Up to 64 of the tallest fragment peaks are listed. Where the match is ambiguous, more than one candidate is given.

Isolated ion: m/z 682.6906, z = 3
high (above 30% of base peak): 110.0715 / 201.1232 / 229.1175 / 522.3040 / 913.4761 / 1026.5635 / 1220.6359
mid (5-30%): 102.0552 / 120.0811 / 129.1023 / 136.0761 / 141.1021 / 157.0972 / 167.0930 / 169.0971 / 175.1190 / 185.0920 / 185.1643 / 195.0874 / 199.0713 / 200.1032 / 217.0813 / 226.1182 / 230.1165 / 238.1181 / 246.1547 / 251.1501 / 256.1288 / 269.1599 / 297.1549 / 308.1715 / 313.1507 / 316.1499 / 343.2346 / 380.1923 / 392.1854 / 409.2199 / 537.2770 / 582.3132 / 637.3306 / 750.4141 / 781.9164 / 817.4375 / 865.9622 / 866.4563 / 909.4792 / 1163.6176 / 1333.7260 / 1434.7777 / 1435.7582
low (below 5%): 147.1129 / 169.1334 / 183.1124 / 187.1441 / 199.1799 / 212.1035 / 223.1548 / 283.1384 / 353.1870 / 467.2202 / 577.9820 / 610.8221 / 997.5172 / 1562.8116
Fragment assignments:
  102.06 E immonium
  110.07 H immonium
  136.08 Y immonium
  141.10 int PA-CO
  157.10 int SP-CO
  167.09 int GH-CO
  169.10 int PA
  175.12 y1
  185.09 int SP
  195.09 int GH
  199.07 int ES-H2O
  200.10 int AGA
  201.12 a2
  217.08 int ES
  223.15 int HL-CO
  226.12 int PAG
  229.12 b2
  238.12 int SPA-H2O
  246.15 y2
  251.15 int HL
  256.13 int SPA
  297.15 int PAGA
  308.17 int LGH
  313.15 int SPAG
  316.15 b3
  409.22 y3
  522.30 y4
  582.31 y9++
  610.82 y10++
  637.33 y5
  750.41 y6
  781.92 y14++
  817.44 y15++
  865.96 y16++
  866.46 y16++ M+1
  909.48 y17++
  913.48 y7
  1026.56 y8
  1163.62 y9
  1220.64 y10
  1333.73 y11
  1434.78 y12
  1562.81 y14
Proposed peptide: VESPAGATLGHLYLDLYAR [99%]
Elemental formula: C93H144N24O28 | Theoretical neutral mass: 2045.0582 Da | Precursor mass error: -4.0 ppm | Share of listed intensity explained: 86% | Cleavages seen: 16 of 18 | From protein: oligopeptidase A (L490_2331, A0ABR4RG06) | Measured neutral mass: 2045.050 Da | Residues whose order the peaks leave open: V1-E2, G6-A7

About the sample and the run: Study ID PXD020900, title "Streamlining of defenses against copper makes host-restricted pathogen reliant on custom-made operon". The sample comes from Bordetella bronchiseptica. Experimental condition: material: cells; medium: Stainer-Scholte medium. The peptides come from proteins digested with trypsin. MS/MS acquired on Q Exactive.